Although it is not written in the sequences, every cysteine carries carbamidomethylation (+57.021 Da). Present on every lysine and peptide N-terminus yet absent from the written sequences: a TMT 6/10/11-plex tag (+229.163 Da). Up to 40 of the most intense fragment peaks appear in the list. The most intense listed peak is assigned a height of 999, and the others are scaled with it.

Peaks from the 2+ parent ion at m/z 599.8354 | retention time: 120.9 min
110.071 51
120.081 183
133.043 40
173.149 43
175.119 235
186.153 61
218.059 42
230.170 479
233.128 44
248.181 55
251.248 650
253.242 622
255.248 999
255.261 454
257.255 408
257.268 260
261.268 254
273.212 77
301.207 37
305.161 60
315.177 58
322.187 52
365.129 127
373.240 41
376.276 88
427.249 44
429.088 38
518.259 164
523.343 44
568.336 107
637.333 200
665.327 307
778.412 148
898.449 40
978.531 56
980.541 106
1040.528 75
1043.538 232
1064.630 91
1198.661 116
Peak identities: immonium F 120.081, immonium C(cam) 133.043, y1 175.119, cleaved tag 230.170, a1 273.212, b1 301.207, y2-NH3 305.161, y2 322.187, b3 518.259, a4 637.333, b4 665.327, b5 778.412, precursor 1198.661
First choice: ACGFIVFR
ID confidence: 0.99
Modifications: only the fixed ones
Calculated monoisotopic mass: 1197.6531 Da
Mass error: +2.6 ppm
Intensity explained: 29%
Source protein: Bis(5'-nucleosyl)-tetraphosphatase [asymmetrical] (A0A3Q2G0R0)
Organism: Cyprinodon variegatus
Stretches of unproven order: C2-G3

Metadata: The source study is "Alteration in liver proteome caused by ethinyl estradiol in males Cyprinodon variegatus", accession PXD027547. Sample: Cyprinodon variegatus. Sample details: run type: fraction series; material: liver; sex: male; TMT mix: 5 ethinyl estradiol 100 ng/L pools and 5 solvent control (DMSO) pools; time: 7 days exposure. The protease used was trypsin. Instrument | LTQ Orbitrap Elite.